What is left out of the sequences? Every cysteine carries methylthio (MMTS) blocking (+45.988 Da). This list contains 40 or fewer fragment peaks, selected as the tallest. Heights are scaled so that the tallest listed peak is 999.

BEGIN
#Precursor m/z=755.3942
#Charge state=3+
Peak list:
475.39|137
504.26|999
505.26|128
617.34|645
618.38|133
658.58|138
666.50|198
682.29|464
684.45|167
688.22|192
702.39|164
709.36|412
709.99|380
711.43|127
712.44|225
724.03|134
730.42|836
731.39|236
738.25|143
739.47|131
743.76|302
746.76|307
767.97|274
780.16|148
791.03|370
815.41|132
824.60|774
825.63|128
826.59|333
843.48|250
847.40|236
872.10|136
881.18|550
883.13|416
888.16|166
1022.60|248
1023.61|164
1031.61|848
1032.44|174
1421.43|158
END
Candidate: TTPSIIAYTDDNEILIGQTAK
Conf.: high
Precursor error: +1.1 ppm; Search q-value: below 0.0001; Precursor neutral mass: 2263.161 Da
Assignments: 504.26 [y5] | 617.34 [y6 +I] | 730.42 [y7 +L] | 843.48 [y8 +I] | 709.36 [y13++] | 791.03 [y14++ +Y] | 826.59 [y15++ +A] | 883.13 [y16++ +I] | 1031.61 [y19++ +PSI] | 684.45 [b7] | 847.40 [b8 +Y] | 711.43 [b13++] | 767.97 [b14++ +I] | 824.60 [b15++ +L] | 881.18 [b16++ +I] | 712.44 [y7-H2O] | 1022.60 [y19-H2O++] | 702.39 [b13-H2O++] | 815.41 [b15-H2O++] | 872.10 [b16-H2O++] | 505.26 [y5 isotope] | 618.38 [y6 isotope] | 731.39 [y7 isotope]

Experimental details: For digestion, trypsin was used. Acquired on LTQ Orbitrap Velos. Fragment tolerance: 0.5 m/z.